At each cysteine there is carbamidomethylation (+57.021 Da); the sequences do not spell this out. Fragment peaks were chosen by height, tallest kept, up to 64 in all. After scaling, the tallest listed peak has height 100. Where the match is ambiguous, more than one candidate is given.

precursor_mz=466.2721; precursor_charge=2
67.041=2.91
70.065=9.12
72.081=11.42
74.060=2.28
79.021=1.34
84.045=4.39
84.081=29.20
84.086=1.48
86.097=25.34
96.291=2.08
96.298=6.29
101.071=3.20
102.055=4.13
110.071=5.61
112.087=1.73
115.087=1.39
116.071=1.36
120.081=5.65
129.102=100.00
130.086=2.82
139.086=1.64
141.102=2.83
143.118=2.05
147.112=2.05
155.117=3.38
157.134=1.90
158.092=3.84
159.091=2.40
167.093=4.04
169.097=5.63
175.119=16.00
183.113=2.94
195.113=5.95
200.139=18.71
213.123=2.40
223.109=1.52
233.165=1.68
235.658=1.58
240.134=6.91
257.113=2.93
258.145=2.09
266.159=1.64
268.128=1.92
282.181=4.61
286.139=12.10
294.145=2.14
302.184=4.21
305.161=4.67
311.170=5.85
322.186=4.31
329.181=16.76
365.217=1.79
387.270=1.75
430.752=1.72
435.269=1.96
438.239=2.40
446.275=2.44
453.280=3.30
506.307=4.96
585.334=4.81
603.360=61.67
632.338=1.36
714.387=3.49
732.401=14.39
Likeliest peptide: AKEPALFR
ID confidence: 0.99
Molecular formula: C43H70N12O11
Monoisotopic mass: 930.5287 Da
Intensity explained: 56%
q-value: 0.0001
Species: Escherichia coli
Order not shown by the fragments: none
Fragment ions:
67.041=2.91 (?)
70.065=9.12 (immonium P)
72.081=11.42 (?)
74.060=2.28 (?)
79.021=1.34 (?)
84.045=4.39 (immonium E-H2O)
84.081=29.20 (immonium K-NH3)
84.086=1.48 (?)
86.097=25.34 (immonium L/I)
96.291=2.08 (?)
96.298=6.29 (?)
101.071=3.20 (?)
102.055=4.13 (immonium E)
110.071=5.61 (?)
112.087=1.73 (immonium R-NH3)
115.087=1.39 (?)
116.071=1.36 (?)
120.081=5.65 (immonium F)
129.102=100.00 (?)
130.086=2.82 (?)
139.086=1.64 (?)
141.102=2.83 (int(PA-CO))
143.118=2.05 (?)
147.112=2.05 (?)
155.117=3.38 (?)
157.134=1.90 (?)
158.092=3.84 (y1-NH3)
159.091=2.40 (?)
167.093=4.04 (?)
169.097=5.63 (int(PA))
175.119=16.00 (y1)
183.113=2.94 (b2-NH3)
195.113=5.95 (?)
200.139=18.71 (b2)
213.123=2.40 (?)
223.109=1.52 (?)
233.165=1.68 (?)
235.658=1.58 (?)
240.134=6.91 (b5-H2O^2+)
257.113=2.93 (?)
258.145=2.09 (int(KE))
266.159=1.64 (?)
268.128=1.92 (?)
282.181=4.61 (int(PAL))
286.139=12.10 (?)
294.145=2.14 (?)
302.184=4.21 (y5^2+)
305.161=4.67 (y2-NH3)
311.170=5.85 (b3-H2O)
322.186=4.31 (y2)
329.181=16.76 (b3)
365.217=1.79 (?)
387.270=1.75 (?)
430.752=1.72 (y7^2+)
435.269=1.96 (y3)
438.239=2.40 (?)
446.275=2.44 (?)
453.280=3.30 (?)
506.307=4.96 (y4)
585.334=4.81 (?)
603.360=61.67 (y5)
632.338=1.36 (?)
714.387=3.49 (y6-H2O)
732.401=14.39 (y6)

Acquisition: Taxonomy: Escherichia coli. Digested with trypsin. These are HCD spectra acquired on Q Exactive.